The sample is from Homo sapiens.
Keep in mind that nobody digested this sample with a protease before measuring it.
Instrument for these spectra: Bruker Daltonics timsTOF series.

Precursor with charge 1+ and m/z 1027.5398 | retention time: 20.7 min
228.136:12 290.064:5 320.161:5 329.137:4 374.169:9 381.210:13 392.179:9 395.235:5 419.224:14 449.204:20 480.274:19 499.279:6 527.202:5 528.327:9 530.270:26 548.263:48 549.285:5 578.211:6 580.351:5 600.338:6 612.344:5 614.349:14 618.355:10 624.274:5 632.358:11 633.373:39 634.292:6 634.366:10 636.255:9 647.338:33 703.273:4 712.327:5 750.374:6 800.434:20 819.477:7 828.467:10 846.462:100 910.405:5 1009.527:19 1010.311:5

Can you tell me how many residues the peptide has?
Length: 9 residues.

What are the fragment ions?
b8 (846.462), b5 (548.263), b6 (647.338), b5-H2O (530.270), b4 (449.204), y4 (480.274), p-H2O (1009.527), internal VYGV (419.224), y3 (381.210), b8-H2O (828.467), b3 (392.179), internal VYG (320.161)

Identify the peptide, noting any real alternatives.
EVYGVVKAY [99%]

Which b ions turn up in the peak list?
b3, b4, b5, b6 and b8.

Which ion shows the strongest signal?
The ion b8 gives the peak at m/z 846.462; it corresponds to the first 8 residues (EVYGVVKA), charge 1+.